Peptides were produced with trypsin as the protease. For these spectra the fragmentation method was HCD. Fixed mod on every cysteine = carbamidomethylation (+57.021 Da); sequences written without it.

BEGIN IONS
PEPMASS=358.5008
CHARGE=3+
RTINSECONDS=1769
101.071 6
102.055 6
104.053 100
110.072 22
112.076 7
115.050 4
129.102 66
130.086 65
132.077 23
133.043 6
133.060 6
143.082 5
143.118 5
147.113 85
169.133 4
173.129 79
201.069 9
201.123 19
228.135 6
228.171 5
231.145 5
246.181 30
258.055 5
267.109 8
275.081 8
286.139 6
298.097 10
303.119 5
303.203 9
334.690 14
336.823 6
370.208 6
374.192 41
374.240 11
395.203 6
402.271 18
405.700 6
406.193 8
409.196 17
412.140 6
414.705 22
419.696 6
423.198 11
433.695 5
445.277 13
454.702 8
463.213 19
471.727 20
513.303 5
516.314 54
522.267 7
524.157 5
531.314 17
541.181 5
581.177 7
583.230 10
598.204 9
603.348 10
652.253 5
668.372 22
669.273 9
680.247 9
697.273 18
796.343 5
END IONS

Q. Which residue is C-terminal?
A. Residue: lysine (K).

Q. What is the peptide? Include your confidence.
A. MNCHEGVVK, 99%

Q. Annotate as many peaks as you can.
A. 102.055 imm. E, 104.053 imm. M, 110.072 imm. H, 129.102 y1-18, 130.086 y1-17, 133.043 imm. C(cam), 147.113 y1, 173.129 y3^2+, 228.171 y2-18, 246.181 y2, 267.109 int HE, 275.081 int NC, 286.139 int EGV, 298.097 int CH, 334.690 y6^2+, 402.271 y4, 405.700 y7-18^2+, 406.193 y7-17^2+, 412.140 int NCH, 414.705 y7^2+, 423.198 int HEGV, 463.213 y8-17^2+, 471.727 y8^2+, 513.303 y5-18, 531.314 y5, 541.181 int NCHE, 668.372 y6

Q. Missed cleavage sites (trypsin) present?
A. None.

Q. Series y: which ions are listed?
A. y1, y2, y3, y4, y5, y6, y7 and y8.